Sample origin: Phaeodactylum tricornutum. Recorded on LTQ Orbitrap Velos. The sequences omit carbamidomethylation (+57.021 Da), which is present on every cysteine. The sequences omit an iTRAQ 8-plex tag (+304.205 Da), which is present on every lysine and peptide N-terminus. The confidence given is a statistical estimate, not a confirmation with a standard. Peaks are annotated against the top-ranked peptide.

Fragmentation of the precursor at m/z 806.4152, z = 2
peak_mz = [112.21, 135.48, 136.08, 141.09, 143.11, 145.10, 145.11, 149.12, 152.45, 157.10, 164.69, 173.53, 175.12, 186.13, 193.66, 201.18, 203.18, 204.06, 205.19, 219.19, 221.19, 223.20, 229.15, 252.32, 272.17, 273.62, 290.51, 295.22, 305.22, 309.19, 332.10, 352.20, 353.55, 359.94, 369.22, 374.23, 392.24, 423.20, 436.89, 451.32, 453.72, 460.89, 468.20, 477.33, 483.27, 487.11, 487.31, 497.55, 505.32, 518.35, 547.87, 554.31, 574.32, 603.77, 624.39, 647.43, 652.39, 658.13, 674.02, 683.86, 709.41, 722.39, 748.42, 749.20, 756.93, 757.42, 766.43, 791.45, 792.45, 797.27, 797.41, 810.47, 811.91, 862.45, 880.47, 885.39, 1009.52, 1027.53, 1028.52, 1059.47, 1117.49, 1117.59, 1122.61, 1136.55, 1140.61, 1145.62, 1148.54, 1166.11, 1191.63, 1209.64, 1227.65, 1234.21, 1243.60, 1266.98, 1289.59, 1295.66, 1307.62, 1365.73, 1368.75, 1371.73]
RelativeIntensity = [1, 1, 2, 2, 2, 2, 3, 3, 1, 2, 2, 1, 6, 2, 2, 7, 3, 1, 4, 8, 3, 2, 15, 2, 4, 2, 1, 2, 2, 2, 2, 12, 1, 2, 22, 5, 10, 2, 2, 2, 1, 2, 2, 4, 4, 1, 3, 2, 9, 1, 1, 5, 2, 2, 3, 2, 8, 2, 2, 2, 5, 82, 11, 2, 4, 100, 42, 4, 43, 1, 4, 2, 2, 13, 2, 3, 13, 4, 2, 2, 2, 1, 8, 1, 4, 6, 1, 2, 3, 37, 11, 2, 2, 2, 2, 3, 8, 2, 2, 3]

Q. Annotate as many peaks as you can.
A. 175.12 -> y1 +R, 272.17 -> y2 +P, 369.22 -> y3 +P, 483.27 -> y4 +N, 554.31 -> y5 +A, 722.39 -> y7 +PA, 392.24 -> b1 +S, 505.32 -> b2 +L, 652.39 -> b3 +F, 709.41 -> b4 +G, 1243.60 -> b9, 352.20 -> y3-NH3, 885.39 -> y8-H2O, 862.45 -> y9-H3PO4, 1009.52 -> y10-H3PO4, 1122.61 -> y11-H3PO4, 792.45 -> b5-H3PO4, 1145.62 -> b9-H3PO4, 477.33 -> a2, 757.42 -> precursor-H3PO4²⁺, 797.41 -> precursor-H2O²⁺, 305.22 -> tag ion

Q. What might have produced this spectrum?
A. SLFGT[Phospho]PAANPPR (prob. 0.99)

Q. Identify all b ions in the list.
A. b1, b2, b3, b4 and b9.

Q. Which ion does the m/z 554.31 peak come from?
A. Peak at m/z 554.31, assigned y5: the last 5 residues (ANPPR), charge 1+.

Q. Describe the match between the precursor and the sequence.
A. Expected m/z 806.4135; deviation +2.1 ppm.